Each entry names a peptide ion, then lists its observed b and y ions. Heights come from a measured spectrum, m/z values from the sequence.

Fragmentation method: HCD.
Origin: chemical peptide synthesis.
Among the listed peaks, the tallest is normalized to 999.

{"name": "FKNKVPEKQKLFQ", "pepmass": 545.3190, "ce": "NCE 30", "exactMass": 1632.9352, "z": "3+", "ms2": [[147.08,779,"y1+"],[276.17,295,"b2+"],[294.14,325,"y2+"],[309.19,173,"b5++"],[332.19,12,"y5++"],[357.72,44,"b6++"],[390.21,103,"b3+"],[396.24,113,"y6++"],[407.23,36,"y3+"],[422.24,59,"b7++"],[486.29,90,"b8++"],[509.29,605,"y8++"],[518.31,166,"b4+"],[535.32,117,"y4+"],[550.32,55,"b9++"],[558.82,116,"y9++"],[614.36,92,"b10++"],[617.38,316,"b5+"],[622.87,133,"y10++"],[663.38,196,"y5+"],[670.91,235,"b11++"],[679.89,999,"y11++"],[743.94,259,"y12++"],[744.44,518,"b12++"],[791.48,131,"y6+"],[843.47,54,"b7+"],[920.52,39,"y7+"],[971.57,26,"b8+"],[1017.57,521,"y8+"],[1099.63,18,"b9+"],[1116.64,72,"y9+"]]}

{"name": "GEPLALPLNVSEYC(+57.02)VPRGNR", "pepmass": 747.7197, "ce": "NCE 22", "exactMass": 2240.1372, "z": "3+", "ms2": [[175.12,9,"y1+"],[187.07,42,"b2+"],[284.12,39,"b3+"],[397.21,38,"b4+"],[468.25,106,"b5+"],[581.33,182,"b6+"],[619.29,18,"y10++"],[668.82,13,"y11++"],[725.85,16,"y12++"],[782.39,17,"y13++"],[830.91,999,"y14++"],[887.46,276,"y15++"],[922.98,326,"y16++"],[979.52,49,"y17++"],[1021.50,6,"y8+"],[1028.04,125,"y18++"]]}

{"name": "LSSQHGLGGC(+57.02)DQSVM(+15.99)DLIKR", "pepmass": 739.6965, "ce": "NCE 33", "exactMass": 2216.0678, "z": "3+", "ms2": [[175.12,817,"y1+"],[201.12,507,"b2+"],[303.21,476,"y2+"],[396.23,298,"y6++"],[416.30,429,"y3+"],[445.76,160,"y7++"],[489.28,207,"y8++"],[529.38,651,"y4+"],[553.27,358,"b5+"],[556.74,258,"b11++"],[610.29,268,"b6+"],[620.77,122,"b12++"],[644.41,796,"y5+"],[664.29,130,"b13++"],[690.83,112,"y11++"],[719.34,121,"y12++"],[723.38,432,"b7+"],[747.86,263,"y13++"],[780.40,128,"b8+"],[791.44,999,"y6+"],[832.91,367,"y15++"],[837.42,172,"b9+"],[890.51,472,"y7+"],[901.44,426,"y16++"],[977.54,579,"y8+"],[997.45,213,"b10+"],[1112.48,427,"b11+"]]}

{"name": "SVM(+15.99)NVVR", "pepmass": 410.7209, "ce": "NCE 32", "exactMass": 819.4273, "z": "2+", "ms2": [[175.12,435,"y1+"],[187.11,566,"b2+"],[274.19,368,"y2+"],[317.67,30,"y5++"],[334.14,36,"b3+"],[367.20,39,"y6++"],[373.26,177,"y3+"],[487.30,790,"y4+"],[634.33,999,"y5+"]]}

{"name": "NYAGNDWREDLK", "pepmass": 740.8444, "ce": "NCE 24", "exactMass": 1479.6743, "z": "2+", "ms2": [[147.11,234,"y1+"],[260.20,939,"y2+"],[278.11,347,"b2+"],[349.15,188,"b3+"],[375.22,88,"y3+"],[566.77,152,"y9++"],[602.29,529,"y10++"],[611.25,75,"b10++"],[635.24,188,"b6+"],[683.82,167,"y11++"],[846.45,299,"y6+"],[1075.52,66,"y8+"],[1132.54,381,"y9+"],[1203.58,540,"y10+"],[1221.49,999,"b10+"],[1334.58,232,"b11+"]]}

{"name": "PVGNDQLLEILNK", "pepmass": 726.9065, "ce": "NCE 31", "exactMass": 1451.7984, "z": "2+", "ms2": [[147.11,548,"y1+"],[197.13,951,"b2+"],[254.15,220,"b3+"],[261.16,900,"y2+"],[368.19,210,"b4+"],[374.24,652,"y3+"],[483.22,439,"b5+"],[487.32,415,"y4+"],[611.28,126,"b6+"],[616.37,353,"y5+"],[678.38,68,"y12++"],[724.36,212,"b7+"],[729.45,359,"y6+"],[837.45,161,"b8+"],[842.53,235,"y7+"],[966.49,493,"b9+"],[970.59,187,"y8+"],[1079.57,259,"b10+"],[1085.62,130,"y9+"],[1192.66,88,"b11+"],[1199.66,82,"y10+"],[1256.68,999,"y11+"],[1355.75,160,"y12+"]]}

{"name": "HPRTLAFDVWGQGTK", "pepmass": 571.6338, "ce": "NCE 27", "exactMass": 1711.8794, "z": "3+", "ms2": [[147.11,92,"y1+"],[248.16,17,"y2+"],[303.18,22,"b5++"],[305.18,70,"y3+"],[338.67,17,"y6++"],[338.70,89,"b6++"],[388.21,38,"y7++"],[412.23,104,"b7++"],[433.24,22,"y4+"],[469.75,660,"b8++"],[490.26,342,"y5+"],[519.28,303,"b9++"],[605.35,24,"b5+"],[612.32,86,"b10++"],[640.83,26,"b11++"],[676.34,685,"y6+"],[704.86,49,"b12++"],[733.37,58,"b13++"],[775.41,202,"y7+"],[788.42,999,"y14++"],[823.46,53,"b7+"],[890.44,214,"y8+"],[938.48,234,"b8+"],[1037.55,195,"b9+"]]}